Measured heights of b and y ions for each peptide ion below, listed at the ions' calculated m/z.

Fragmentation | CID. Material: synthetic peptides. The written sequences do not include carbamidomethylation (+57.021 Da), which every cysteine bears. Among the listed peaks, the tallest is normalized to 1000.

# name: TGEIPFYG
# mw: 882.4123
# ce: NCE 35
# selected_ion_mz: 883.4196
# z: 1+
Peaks
386.171 / 20 <y3> | 401.203 / 20 <b4> | 483.224 / 1000 <y4> | 498.256 / 10 <b5> | 596.308 / 60 <y5> |
645.324 / 90 <b6> | 808.388 / 450 <b7>
//

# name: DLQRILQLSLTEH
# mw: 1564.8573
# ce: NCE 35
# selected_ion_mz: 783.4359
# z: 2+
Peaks
285.119 / 60 <y2> | 350.187 / 10 <y6(2+)> | 386.167 / 160 <y3> | 434.256 / 20 <b7(2+)> | 490.798 / 30 <b8(2+)> |
499.251 / 120 <y4> | 513.278 / 90 <b4> | 534.314 / 50 <b9(2+)> | 586.283 / 410 <y5> | 605.351 / 30 <y10(2+)> |
626.362 / 130 <b5> | 641.380 / 70 <b11(2+)> | 669.380 / 70 <y11(2+)> | 699.367 / 240 <y6> | 705.901 / 30 <b12(2+)> |
725.922 / 660 <y12(2+)> | 739.446 / 400 <b6> | 827.426 / 110 <y7> | 867.505 / 450 <b7> | 940.510 / 110 <y8> |
980.589 / 780 <b8> | 1053.594 / 70 <y9> | 1067.621 / 310 <b9> | 1180.705 / 490 <b10> | 1209.695 / 20 <y10> |
1281.753 / 380 <b11> | 1410.795 / 1000 <b12>
//

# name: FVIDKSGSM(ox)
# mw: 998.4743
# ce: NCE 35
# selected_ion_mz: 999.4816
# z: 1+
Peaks
360.228 / 70 <b3> | 397.139 / 20 <y4> | 475.255 / 400 <b4> | 525.234 / 410 <y5> | 603.350 / 420 <b5> |
640.261 / 440 <y6> | 690.382 / 750 <b6> | 747.404 / 350 <b7> | 753.345 / 460 <y7> | 834.436 / 1000 <b8> |
852.413 / 60 <y8>
//

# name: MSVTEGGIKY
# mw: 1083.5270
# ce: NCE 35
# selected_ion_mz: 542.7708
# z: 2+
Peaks
182.081 / 270 <y1> | 219.080 / 110 <b2> | 310.176 / 300 <y2> | 318.148 / 40 <b3> | 333.676 / 1000 <y6(2+)> |
419.196 / 60 <b4> | 423.260 / 20 <y3> | 433.735 / 50 <y8(2+)> | 452.234 / 120 <b9(2+)> | 480.282 / 50 <y4> |
537.303 / 40 <y5> | 548.238 / 20 <b5> | 605.260 / 10 <b6> | 662.281 / 20 <b7> | 666.346 / 150 <y6> |
767.393 / 450 <y7> | 775.365 / 410 <b8> | 866.462 / 350 <y8> | 903.460 / 520 <b9> | 953.494 / 230 <y9>
//

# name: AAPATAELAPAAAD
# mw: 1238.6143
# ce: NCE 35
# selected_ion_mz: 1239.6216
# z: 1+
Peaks
444.209 / 60 <y5> | 515.246 / 50 <y6> | 612.299 / 20 <b7> | 628.330 / 60 <y7> | 725.383 / 300 <b8> |
757.373 / 20 <y8> | 796.420 / 1000 <b9> | 893.473 / 80 <b10> | 929.457 / 20 <y10> | 964.510 / 150 <b11> |
1035.547 / 480 <b12> | 1097.547 / 220 <y12> | 1106.584 / 520 <b13>
//

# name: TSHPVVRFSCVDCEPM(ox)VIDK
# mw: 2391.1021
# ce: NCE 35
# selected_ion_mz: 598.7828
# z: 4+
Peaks
262.140 / 120 <y2> | 311.171 / 10 <b6(2+)> | 326.146 / 10 <b3> | 359.694 / 740 <y6(2+)> | 375.224 / 80 <y3> |
389.222 / 60 <b7(2+)> | 391.194 / 10 <b10(3+)> | 423.199 / 10 <b4> | 424.215 / 50 <y7(2+)> | 462.756 / 380 <b8(2+)> |
474.292 / 60 <y4> | 504.230 / 160 <y8(2+)> | 506.272 / 110 <b9(2+)> | 515.903 / 170 <b13(3+)> | 522.267 / 180 <b5> |
558.917 / 350 <b14(3+)> | 561.744 / 30 <y9(2+)> | 586.287 / 260 <b10(2+)> | 611.278 / 20 <y10(2+)> | 621.328 / 50 <y5> |
624.288 / 10 <y15(3+)> | 635.822 / 300 <b11(2+)> | 640.280 / 120 <b16(3+)> | 673.302 / 220 <b17(3+)> | 689.662 / 30 <y17(3+)> |
691.293 / 20 <y11(2+)> | 693.335 / 690 <b12(2+)> | 710.997 / 230 <b18(3+)> | 718.380 / 1000 <y6> | 734.809 / 20 <y12(2+)> |
735.348 / 10 <y18(3+)> | 749.339 / 110 <b19(3+)> | 764.359 / 20 <y19(3+)> | 773.350 / 360 <b13(2+)> | 777.437 / 30 <b7> |
808.344 / 10 <y13(2+)> | 837.872 / 720 <b14(2+)> | 847.423 / 100 <y7> | 959.916 / 70 <b16(2+)> | 1007.454 / 70 <y8> |
1009.450 / 80 <b17(2+)> | 1011.537 / 10 <b9> | 1122.481 / 10 <y9>
//